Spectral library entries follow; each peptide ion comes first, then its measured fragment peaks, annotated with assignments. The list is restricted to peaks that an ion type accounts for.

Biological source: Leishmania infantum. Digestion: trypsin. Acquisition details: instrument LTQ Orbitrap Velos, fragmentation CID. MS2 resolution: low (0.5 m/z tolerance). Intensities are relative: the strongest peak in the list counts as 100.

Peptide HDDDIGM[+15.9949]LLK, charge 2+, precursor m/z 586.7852
253.2 [33][b2] 368.2 [30][b3] 483.1 [97][b4]
484.1 [26][b4 M+1] 653.3 [15][b6] 690.4 [100][y6]
691.4 [21][y6 M+1] 800.3 [36][b7] 805.6 [41][y7]
913.4 [31][b8] 920.5 [64][y8] 921.5 [38][y8 M+1]
1026.5 [43][b9] 1027.4 [30][b9 M+1] 1035.5 [72][y9]
1036.6 [33][y9 M+1]
Match confidence: near certain

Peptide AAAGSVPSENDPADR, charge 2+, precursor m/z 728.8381
340.2 [2][b5-H2O] 429.3 [2][a6] 439.2 [29][b6-H2O]
457.3 [15][b6] 458.3 [12][y4] 459.3 [3][y4 M+1]
573.2 [2][y5] 622.5 [4][y12++] 658.1 [10][y13++]
687.3 [2][y6] 720.1 [13][prec-H2O++] 999.5 [5][b11]
1000.5 [100][y9] 1001.5 [64][y9 M+1] 1099.5 [5][y10]
1100.6 [3][y10 M+1] 1186.5 [2][y11]
Match confidence: near certain